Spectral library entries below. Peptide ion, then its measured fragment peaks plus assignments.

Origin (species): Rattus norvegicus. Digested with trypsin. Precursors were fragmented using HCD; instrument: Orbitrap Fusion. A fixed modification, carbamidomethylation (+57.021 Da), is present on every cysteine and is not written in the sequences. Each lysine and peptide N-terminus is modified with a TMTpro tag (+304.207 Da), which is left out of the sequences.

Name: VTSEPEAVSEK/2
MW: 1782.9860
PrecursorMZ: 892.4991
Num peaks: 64
173.15 35
173.50 92
179.17 33
227.10 84 internal EP
230.17 416
232.18 61
233.18 138
248.19 43
298.14 137 internal PEA
304.23 37
305.21 489 whole tag
323.22 43
369.21 38
376.29 441 a1
388.29 125
397.21 64 internal PEAV
404.28 999 b1
451.32 582 y1
461.30 43
487.32 33 b2-H2O
496.20 33
505.33 354 b2
562.35 45 y2-H2O
564.37 53 a3
574.35 76 b3-H2O
580.36 222 y2
592.36 283 b3
613.28 31 internal PEAVSE
667.39 735 y3
693.41 293 a4
703.39 131 b4-H2O
721.40 944 b4
759.39 31
766.46 199 y4
818.46 37 b5
837.50 213 y5
875.57 51
883.49 63 precursor-H2O++
903.46 44
906.47 42
907.47 47
908.48 69
919.50 39 a6
947.50 198 b6
966.54 37 y6
990.54 30 a7
1018.54 272 b7
1045.58 42 y7-H2O
1063.59 666 y7
1089.61 33 a8
1117.60 232 b8
1192.64 38 y8
1204.64 48 b9
1279.67 73 y9
1315.67 33 b10-H2O
1333.68 57 b10
1380.72 152 y10
1554.83 47
1610.86 33
1622.85 93
1623.86 188
1626.87 110
1627.87 132
1628.87 239
Probability correct: 0.99

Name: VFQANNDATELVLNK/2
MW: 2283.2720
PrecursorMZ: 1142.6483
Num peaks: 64
120.08 52 imm. F
173.15 58
173.50 187
175.12 64
178.17 61
179.17 67
230.17 547
232.18 94
233.18 235
248.19 54
304.23 62
305.21 874 whole tag
348.26 80
376.25 100
376.29 493 a1
388.29 285
404.28 999 b1
406.26 105
434.26 251
451.32 965 y1
489.34 97
491.28 201
523.36 57 a2
547.28 53
551.35 419 b2
564.40 154
565.36 584 y2
568.38 51
576.37 215
590.38 147
604.36 454
621.42 500
651.41 73 a3
678.45 496 y3
679.41 475 b3
689.45 143
717.45 541
720.49 130
750.45 224 b4
777.52 156 y4
808.52 74
830.53 449
834.54 67
864.49 109 b5
890.60 82 y5
948.58 60
978.53 73 b6
993.59 107
1020.65 56
1093.56 151 b7
1107.63 67
1121.69 52
1134.63 65
1164.60 73 b8
1165.60 80 b8 isotope
1178.66 55
1191.73 64 y8
1192.73 105
1292.71 57
1337.73 56
1394.68 69 b10
1395.69 123
1508.77 88
1607.84 54
Probability correct: 0.90

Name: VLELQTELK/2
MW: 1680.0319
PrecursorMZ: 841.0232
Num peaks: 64
120.08 88
136.08 112
159.09 52
173.50 402
173.50 68
175.12 122
179.17 58
183.15 57
197.13 45
213.09 42
230.17 484
232.18 81
233.18 197
248.19 48
297.20 46
305.21 536 whole tag
323.23 186
376.29 320 a1
378.21 55
388.29 191
392.25 49
403.28 51
404.28 955 b1
417.30 53
418.30 64
420.24 106
434.26 38
435.72 49
451.32 999 y1
475.32 38
499.75 191
508.34 93
517.37 342 b2
542.29 44
548.34 54
548.37 101
550.39 51
556.29 45
564.40 353 y2
646.41 630 b3
664.34 66
693.45 185 y3
720.42 40
759.49 259 b4
794.49 245 y4
875.50 38
882.38 54
887.55 259 b5
905.53 52 y5-NH3
922.55 111 y5
988.60 95 b6
1035.64 83 y6
1099.63 57 b7-H2O
1117.64 241 b7
1164.68 115 y7
1230.73 76 b8
1277.76 155 y8
1288.95 38
1508.90 47
1519.90 109
1520.90 136
1522.91 88
1524.92 130
1525.92 197
Probability correct: 0.99

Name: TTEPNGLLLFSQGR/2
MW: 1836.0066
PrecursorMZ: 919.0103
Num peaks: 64
120.08 267 imm. F
158.09 160 y1-NH3
173.50 682
173.50 169
175.12 589 y1
230.17 698
232.14 271 y2
233.18 249
248.19 197
288.20 287
305.21 568 whole tag
323.23 185
348.26 286
360.20 133 y3
362.24 142
378.27 93 a1
388.29 220
390.30 112
392.25 91
404.28 136
406.26 347 b1
418.30 296
433.27 274
442.27 152
447.23 103 y4
451.32 483
452.74 111
463.28 91
465.25 360
507.31 171 b2
509.28 149
548.37 100
594.30 157 y5
608.36 115 a3
636.35 578 b3
675.38 116
707.39 106 y6
762.40 90
792.91 150
801.42 252
821.47 98
823.93 161
897.50 100
904.47 210 b6
910.51 163 precursor-NH3++
991.58 125
1017.55 132 b7
1130.64 93 b8
1131.64 135
1201.67 509 y11
1202.67 999
1331.72 121
1432.76 292
1608.85 98
1638.87 86
1659.86 111
1660.86 124
1664.88 97
1666.87 93
1676.88 252
1677.88 637
1680.89 378
1681.90 503
1682.90 575
Probability correct: 0.99